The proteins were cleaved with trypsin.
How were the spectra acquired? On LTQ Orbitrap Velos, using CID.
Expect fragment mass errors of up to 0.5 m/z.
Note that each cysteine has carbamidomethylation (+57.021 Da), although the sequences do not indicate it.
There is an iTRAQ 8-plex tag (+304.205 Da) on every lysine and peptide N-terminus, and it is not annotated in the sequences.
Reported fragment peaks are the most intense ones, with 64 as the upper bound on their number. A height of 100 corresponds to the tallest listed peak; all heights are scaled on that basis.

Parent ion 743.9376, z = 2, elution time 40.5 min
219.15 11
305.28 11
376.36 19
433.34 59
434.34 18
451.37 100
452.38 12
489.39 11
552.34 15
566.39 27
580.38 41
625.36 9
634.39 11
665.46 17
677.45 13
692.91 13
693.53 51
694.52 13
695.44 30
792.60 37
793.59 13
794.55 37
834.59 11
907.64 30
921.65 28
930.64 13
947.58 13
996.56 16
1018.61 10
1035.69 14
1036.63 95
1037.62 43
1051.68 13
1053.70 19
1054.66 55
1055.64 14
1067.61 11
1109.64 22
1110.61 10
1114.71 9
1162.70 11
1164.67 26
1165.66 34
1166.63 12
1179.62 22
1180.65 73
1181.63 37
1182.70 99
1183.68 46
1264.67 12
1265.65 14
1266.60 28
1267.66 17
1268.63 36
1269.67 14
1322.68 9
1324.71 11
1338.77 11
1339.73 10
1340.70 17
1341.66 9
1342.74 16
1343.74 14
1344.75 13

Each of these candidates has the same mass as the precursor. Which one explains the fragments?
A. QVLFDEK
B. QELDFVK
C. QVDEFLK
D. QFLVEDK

Choose D, QFLVEDK. Matched fragment ions of the b and y series: 8 for A, 4 for B, 4 for C and 12 for D.

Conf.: 0.99
What each peak is: y1 = 451.37; y2 = 566.39; y3 = 695.44; y4 = 794.55; y5 = 907.64; y6 = 1054.66; b1 = 433.34; b2 = 580.38; b3 = 693.53; b4 = 792.60; b5 = 921.65; b6 = 1036.63; y3-H2O = 677.45; b6-H2O = 1018.61; a2 = 552.34; a3 = 665.46; y1 iso1 = 452.38; b3 iso1 = 694.52; b4 iso1 = 793.59; b6 iso1 = 1037.62; y6 iso1 = 1055.64